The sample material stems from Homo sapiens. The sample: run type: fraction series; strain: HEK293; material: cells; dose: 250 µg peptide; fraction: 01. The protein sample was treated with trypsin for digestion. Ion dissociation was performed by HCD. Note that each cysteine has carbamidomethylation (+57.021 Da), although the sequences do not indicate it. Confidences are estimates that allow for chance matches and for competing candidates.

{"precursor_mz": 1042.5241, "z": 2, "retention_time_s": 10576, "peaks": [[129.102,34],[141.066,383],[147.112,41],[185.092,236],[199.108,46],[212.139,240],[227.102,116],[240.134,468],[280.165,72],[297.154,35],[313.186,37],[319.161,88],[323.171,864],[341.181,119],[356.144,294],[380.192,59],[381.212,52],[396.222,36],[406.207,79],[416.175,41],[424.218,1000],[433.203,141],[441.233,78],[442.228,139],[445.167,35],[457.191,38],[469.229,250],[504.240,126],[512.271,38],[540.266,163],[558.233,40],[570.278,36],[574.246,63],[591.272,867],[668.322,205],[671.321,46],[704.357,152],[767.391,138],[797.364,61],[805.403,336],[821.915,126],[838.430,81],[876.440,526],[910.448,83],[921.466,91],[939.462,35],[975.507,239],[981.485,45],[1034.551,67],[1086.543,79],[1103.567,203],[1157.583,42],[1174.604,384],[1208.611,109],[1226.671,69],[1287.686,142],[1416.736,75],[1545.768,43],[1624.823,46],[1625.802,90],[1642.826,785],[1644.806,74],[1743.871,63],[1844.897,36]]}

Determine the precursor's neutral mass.
2083.034 Da, found by subtracting 1.00728 from the m/z and multiplying the difference by 2.

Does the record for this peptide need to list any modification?
Yes, record carbamylation on the N-terminus.

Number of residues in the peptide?
Peptide length = 20 residues.

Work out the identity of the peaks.
147.112 = y1, 319.161 = y3, 433.203 = y4, 504.240 = y5, 591.272 = y6, 704.357 = y7, 805.403 = y8, 876.440 = y9, 975.507 = y10, 1103.567 = y11, 1174.604 = y12, 1287.686 = y13, 1416.736 = y14, 1545.768 = y15, 1642.826 = y16, 821.915 = y16 2+, 1743.871 = y17, 141.066 = b1, 240.134 = b2, 341.181 = b3, 442.228 = b4, 668.322 = b6, 797.364 = b7, 910.448 = b8, 981.485 = b9, 1208.611 = b11, 129.102 = y1-H2O, 416.175 = y4-NH3, 574.246 = y6-NH3, 1086.543 = y11-NH3, 1157.583 = y12-NH3, 1624.823 = y16-H2O, 1625.802 = y16-NH3, 323.171 = b3-H2O, 424.218 = b4-H2O, 212.139 = a2, 313.186 = a3, 199.108 = internal TP, 227.102 = internal PE, 356.144 = internal PEE, 457.191 = internal TPEE, 469.229 = internal PEEI, 540.266 = internal PEEIA

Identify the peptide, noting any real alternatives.
[Carbamyl]-PVTTPEEIAQVATISANGDK, probability 0.99

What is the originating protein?
60 kDa heat shock protein, mitochondrial (HSPD1, P10809), residues 161 to 180.

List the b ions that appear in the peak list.
b1, b2, b3, b4, b6, b7, b8, b9 and b11.